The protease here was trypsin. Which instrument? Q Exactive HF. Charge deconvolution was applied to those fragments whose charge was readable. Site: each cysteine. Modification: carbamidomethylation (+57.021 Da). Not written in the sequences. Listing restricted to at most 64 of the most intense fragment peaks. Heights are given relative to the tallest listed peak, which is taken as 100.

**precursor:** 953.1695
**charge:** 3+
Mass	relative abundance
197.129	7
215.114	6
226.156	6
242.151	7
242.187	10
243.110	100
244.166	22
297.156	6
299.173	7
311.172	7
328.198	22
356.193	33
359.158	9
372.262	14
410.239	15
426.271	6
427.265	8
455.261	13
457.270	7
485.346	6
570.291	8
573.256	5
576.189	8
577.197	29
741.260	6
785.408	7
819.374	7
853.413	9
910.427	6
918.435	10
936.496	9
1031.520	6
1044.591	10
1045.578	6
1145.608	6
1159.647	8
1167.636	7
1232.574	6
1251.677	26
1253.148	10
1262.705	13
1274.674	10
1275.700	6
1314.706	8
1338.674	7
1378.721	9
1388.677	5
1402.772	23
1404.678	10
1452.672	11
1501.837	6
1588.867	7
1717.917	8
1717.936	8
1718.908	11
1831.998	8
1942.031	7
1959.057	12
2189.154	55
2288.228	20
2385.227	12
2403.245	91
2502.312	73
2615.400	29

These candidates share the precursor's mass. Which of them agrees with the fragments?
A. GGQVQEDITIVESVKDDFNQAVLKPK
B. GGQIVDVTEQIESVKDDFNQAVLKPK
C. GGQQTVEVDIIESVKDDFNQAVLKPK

B, that is, GGQIVDVTEQIESVKDDFNQAVLKPK. b and y ions matched in the spectrum: 11 for A, 19 for B and 11 for C.

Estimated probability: 99%
Fragment annotation: y2 244.166 | y3 372.262 | y4 485.346 | y10 1159.647 | y11 1274.674 | y12 1402.772 | y13 1501.837 | y14 1588.867 | y15 1717.917 | y17 1959.057 | y19 2189.154 | y20 2288.228 | y21 2403.245 | y22 2502.312 | y23 2615.400 | b3 243.110 | b4 356.193 | b5 455.261 | b6 570.291 | y2-H2O 226.156 | y17-NH3 1942.031 | y21-H2O 2385.227 | a3 215.114 | a4 328.198 | a5 427.265 | int(QI) 242.151 | int(LK) 242.187 | int(GQI) 299.173 | int(TEQ) 359.158 | y15 isotope 1718.908